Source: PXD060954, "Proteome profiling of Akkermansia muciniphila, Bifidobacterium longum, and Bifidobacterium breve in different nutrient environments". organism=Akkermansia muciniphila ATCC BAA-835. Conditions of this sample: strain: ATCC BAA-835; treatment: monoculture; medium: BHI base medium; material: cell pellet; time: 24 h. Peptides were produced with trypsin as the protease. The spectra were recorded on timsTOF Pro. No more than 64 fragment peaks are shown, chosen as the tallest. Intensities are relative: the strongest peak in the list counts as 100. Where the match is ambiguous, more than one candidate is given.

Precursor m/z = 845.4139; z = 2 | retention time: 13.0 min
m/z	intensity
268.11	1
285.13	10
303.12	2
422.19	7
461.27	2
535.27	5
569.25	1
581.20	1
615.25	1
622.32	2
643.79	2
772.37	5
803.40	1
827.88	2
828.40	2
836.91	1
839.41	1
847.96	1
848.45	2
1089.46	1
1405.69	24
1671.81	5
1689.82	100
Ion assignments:
461.27  y(5)
1405.69  y(13)
285.13  b(2) +FH
422.19  b(3) +H
535.27  b(4) +I
622.32  b(5) +S
643.79  b(11)^2
772.37  b(14)^2 +SLG
836.91  p-NH3^2
1689.82  p
Candidates: {"FHHISTDEVYGSLGK": "very strong, 99%"}
Modifications: none
Calculated monoisotopic mass: 1688.8158 Da
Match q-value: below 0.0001
Protein: dTDP-glucose 4,6-dehydratase (Amuc_0209, B2UMA4)
Organism: Akkermansia muciniphila
Order not fixed by the main ion series: F1-H2, T6-Y10, S12-G14